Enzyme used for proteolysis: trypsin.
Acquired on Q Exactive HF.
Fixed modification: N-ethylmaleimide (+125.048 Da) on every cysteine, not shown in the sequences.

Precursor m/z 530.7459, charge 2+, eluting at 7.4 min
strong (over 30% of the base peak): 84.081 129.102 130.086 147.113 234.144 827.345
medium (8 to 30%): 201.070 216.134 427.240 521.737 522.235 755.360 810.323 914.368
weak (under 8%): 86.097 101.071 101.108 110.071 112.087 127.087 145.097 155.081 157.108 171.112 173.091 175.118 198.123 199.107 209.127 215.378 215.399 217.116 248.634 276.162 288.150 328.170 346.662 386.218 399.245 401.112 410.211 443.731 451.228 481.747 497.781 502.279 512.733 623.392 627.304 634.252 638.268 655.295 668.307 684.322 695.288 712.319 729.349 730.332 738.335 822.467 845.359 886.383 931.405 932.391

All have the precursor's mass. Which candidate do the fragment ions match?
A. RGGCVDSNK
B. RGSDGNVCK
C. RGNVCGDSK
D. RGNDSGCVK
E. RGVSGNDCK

RGNVCGDSK, candidate C.

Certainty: 99%
Fragment assignments:
84.081 imm(K-NH3)
101.108 imm(K)
112.087 imm(R-NH3)
129.102 y1-H2O
130.086 y1-NH3
147.113 y1
216.134 y2-H2O
217.116 y2-NH3
234.144 y2
328.170 b3
399.245 a4
401.112 internal CGD
410.211 b4-NH3
427.240 b4
521.737 parent-H2O 2+
522.235 parent-NH3 2+
627.304 a5
634.252 y5
638.268 b5-NH3
655.295 b5
684.322 a6
695.288 b6-NH3
712.319 b6
810.323 b7-NH3
827.345 b7